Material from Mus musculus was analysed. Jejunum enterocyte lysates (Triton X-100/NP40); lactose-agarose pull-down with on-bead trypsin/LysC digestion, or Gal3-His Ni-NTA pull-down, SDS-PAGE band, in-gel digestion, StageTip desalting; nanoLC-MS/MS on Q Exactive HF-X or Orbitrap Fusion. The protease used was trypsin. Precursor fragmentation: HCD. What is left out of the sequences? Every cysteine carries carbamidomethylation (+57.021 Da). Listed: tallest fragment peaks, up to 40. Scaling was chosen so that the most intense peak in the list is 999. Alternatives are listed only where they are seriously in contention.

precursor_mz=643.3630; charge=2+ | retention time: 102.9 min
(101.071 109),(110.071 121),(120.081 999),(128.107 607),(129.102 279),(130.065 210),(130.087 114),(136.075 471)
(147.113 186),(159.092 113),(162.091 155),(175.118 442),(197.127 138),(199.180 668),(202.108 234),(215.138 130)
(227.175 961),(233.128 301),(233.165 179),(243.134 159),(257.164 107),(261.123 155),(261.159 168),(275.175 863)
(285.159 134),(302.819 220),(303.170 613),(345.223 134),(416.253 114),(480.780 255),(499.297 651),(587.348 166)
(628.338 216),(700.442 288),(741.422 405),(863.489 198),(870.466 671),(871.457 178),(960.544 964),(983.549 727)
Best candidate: [Acetyl]-LFLELEPQVR
Estimated confidence: 75%
Annotation: 120.081 imm. F; 275.175 a2; 983.549 y8; 870.466 y7; 499.297 y4; 303.170 b2; 128.107 a1; 175.118 y1; 741.422 y6; 628.338 y5; 233.165 FL-CO internal; 261.159 FL internal; 243.134 LE internal; 285.159 b2-H2O; 215.138 LE-CO internal; 416.253 b3; 101.071 imm. Q